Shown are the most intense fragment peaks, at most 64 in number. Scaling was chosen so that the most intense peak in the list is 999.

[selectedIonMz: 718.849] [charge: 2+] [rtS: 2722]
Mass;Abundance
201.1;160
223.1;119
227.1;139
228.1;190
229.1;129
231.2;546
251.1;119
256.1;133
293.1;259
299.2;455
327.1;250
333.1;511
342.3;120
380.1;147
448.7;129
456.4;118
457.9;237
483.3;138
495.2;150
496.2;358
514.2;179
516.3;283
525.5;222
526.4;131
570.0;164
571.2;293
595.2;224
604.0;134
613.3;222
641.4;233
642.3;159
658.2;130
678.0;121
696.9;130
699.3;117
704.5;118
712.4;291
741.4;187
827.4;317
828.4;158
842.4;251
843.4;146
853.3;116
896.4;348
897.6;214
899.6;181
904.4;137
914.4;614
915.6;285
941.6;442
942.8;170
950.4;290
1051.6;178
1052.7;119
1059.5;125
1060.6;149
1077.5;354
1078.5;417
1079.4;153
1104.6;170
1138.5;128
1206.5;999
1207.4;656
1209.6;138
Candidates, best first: {"GAKPESAADSYEVL": 0.99}
Mods: none | Monoisotopic mass: 1435.6831 Da | Intensity explained: 37% | Bonds covered: 7 of 13 | Order not fixed by the main ion series: G1-E5, S6-A7, V13-L14
Labelled peaks:
| m/z | ion |
|---|---|
| 231.2 | y_2 |
| 483.3 | b_5 |
| 641.4 | b_7 |
| 712.4 | b_8 |
| 827.4 | b_9 |
| 914.4 | b_10 |
| 1077.5 | b_11 |
| 1206.5 | b_12 |
| 896.4 | b_10-H2O |
| 1059.5 | b_11-H2O |
| 613.3 | a_7 |
| 828.4 | b_9 isotope |
| 897.6 | b_10-H2O isotope |
| 915.6 | b_10 isotope |
| 1207.4 | b_12 isotope |

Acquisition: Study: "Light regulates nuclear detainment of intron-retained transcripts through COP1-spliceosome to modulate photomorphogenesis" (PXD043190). Sample origin: Arabidopsis thaliana. Sample details: genotype: DCS5 overexpression (YFP tag); treatment: immunoprecipitation bait DCS5 (YFP tag). Protease used: trypsin. Peptides were fragmented with HCD and the spectra were recorded on Orbitrap Fusion. Fragment m/z values are accurate only to about 0.5.